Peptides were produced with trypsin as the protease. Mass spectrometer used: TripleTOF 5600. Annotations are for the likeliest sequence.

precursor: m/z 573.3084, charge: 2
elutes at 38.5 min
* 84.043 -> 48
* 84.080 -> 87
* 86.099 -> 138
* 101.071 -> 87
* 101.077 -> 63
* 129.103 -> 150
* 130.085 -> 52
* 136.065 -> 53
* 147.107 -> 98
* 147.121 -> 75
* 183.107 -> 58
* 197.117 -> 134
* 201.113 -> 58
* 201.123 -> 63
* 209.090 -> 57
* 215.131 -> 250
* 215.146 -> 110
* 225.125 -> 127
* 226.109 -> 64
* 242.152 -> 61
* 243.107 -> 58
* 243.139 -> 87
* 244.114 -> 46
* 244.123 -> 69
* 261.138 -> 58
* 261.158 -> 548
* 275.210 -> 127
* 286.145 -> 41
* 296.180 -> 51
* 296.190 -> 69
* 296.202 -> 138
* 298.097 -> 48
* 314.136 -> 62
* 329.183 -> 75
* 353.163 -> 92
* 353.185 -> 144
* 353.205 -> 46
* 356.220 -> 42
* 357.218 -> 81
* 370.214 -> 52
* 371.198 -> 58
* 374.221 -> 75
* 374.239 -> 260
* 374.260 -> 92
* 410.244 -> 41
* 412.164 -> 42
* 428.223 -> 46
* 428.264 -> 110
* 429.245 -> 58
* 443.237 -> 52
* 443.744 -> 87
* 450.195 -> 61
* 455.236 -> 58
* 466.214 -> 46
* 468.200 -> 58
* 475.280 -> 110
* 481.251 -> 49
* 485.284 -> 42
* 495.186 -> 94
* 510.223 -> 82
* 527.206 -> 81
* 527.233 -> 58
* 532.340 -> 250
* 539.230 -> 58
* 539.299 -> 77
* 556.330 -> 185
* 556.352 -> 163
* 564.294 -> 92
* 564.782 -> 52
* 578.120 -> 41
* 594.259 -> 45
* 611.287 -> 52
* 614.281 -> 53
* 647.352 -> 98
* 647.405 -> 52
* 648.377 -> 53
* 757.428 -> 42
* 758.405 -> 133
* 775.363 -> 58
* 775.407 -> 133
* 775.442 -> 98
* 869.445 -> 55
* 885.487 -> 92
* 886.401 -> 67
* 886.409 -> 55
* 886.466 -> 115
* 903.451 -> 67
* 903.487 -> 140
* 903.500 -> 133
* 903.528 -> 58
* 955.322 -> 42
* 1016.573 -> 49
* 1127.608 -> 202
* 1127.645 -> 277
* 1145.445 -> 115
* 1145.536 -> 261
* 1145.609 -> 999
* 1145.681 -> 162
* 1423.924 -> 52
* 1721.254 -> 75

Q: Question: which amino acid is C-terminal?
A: Residue: lysine (K).

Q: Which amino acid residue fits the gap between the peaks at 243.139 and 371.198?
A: For a gap of 128.059, the match is glutamine (Q), with residue mass 128.059.

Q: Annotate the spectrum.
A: 147.107 y1, 275.210 y2, 532.340 y5, 647.352 y6, 775.442 y7, 903.487 y8, 1016.573 y9, 243.139 b2, 371.198 b3, 614.281 b5, 129.103 y1-H2O, 130.085 y1-NH3, 757.428 y7-H2O, 758.405 y7-NH3, 885.487 y8-H2O, 886.466 y8-NH3, 443.237 y8-H2O++, 443.744 y8-NH3++, 225.125 b2-H2O, 353.185 b3-H2O, 481.251 b4-H2O, 215.146 a2, 564.294 prec-H2O++, 564.782 prec-NH3++, 1145.609 prec, 370.214 internal LQQ, 84.043 imm E-H2O, 84.080 imm K-NH3, 86.099 imm L/I, 101.071 imm Q

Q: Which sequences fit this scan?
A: ELQQDGTVKK
Assignment confidence: 0.99

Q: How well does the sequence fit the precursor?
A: Using the theoretical m/z of 573.3117, one obtains an error of -5.7 ppm.

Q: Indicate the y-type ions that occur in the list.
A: y1, y2, y5, y6, y7, y8 and y9.

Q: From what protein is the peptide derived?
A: Amino acid ABC transporter substrate-binding protein, PAAT family (Lreu_0296, A5VI92, Limosilactobacillus reuteri), residues 242 to 251.

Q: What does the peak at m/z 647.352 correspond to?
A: The signal at m/z 647.352 corresponds to y6, namely the last 6 residues (DGTVKK), charge 1+.